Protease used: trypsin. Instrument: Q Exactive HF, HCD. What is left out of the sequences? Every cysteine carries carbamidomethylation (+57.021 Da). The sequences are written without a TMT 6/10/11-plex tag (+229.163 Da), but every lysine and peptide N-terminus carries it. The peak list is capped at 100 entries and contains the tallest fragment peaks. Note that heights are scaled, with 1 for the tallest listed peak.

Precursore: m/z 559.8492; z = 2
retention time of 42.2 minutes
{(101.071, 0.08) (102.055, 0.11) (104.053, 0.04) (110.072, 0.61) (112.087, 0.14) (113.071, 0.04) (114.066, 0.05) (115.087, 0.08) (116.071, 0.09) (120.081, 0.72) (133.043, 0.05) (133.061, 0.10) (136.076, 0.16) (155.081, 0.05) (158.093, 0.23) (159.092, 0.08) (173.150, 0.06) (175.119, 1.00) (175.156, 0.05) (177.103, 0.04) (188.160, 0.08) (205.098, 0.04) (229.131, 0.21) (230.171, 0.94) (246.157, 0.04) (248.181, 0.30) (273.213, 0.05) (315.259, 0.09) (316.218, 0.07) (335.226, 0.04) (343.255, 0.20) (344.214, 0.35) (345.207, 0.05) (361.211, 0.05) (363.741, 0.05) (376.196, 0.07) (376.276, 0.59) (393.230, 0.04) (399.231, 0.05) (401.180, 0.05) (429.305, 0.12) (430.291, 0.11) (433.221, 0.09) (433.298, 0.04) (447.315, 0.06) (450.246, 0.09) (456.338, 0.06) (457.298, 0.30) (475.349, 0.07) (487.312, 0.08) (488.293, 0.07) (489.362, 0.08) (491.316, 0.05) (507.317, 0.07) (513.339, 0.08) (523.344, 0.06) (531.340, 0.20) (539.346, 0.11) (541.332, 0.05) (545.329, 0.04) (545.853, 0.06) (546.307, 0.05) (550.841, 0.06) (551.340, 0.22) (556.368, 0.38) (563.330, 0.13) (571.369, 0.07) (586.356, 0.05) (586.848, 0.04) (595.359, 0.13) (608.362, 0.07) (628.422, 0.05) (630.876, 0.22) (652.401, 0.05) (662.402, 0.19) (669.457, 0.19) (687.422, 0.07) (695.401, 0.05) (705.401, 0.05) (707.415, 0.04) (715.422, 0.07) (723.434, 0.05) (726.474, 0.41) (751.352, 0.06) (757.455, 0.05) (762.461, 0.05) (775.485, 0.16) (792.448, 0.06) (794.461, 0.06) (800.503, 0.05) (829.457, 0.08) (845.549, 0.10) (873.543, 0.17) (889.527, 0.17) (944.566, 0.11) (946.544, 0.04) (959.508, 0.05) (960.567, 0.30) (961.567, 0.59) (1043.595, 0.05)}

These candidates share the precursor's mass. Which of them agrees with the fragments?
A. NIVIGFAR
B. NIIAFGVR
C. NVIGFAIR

A, sequence NIVIGFAR. Matches (b and y ions) = 13 for A, 6 for B and 6 for C.

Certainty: near certain
Fragment annotation: y1 (175.119); y2 (246.157); y3 (393.230); y4 (450.246); y5 (563.330); y6 (662.402); y7 (775.485); b1 (344.214); b2 (457.298); b3 (556.368); b4 (669.457); b5 (726.474); b6 (873.543); y1-NH3 (158.093); y2-NH3 (229.131); y3-NH3 (376.196); y4-NH3 (433.221); y5-NH3 (546.307); b3-NH3 (539.346); a1 (316.218); a2 (429.305); a6 (845.549); p-H2O++ (550.841); p-NH3++ (551.340); GF-CO internal (177.103); GF internal (205.098); immonium R-NH3 (112.087); immonium F (120.081); cleaved tag (230.171)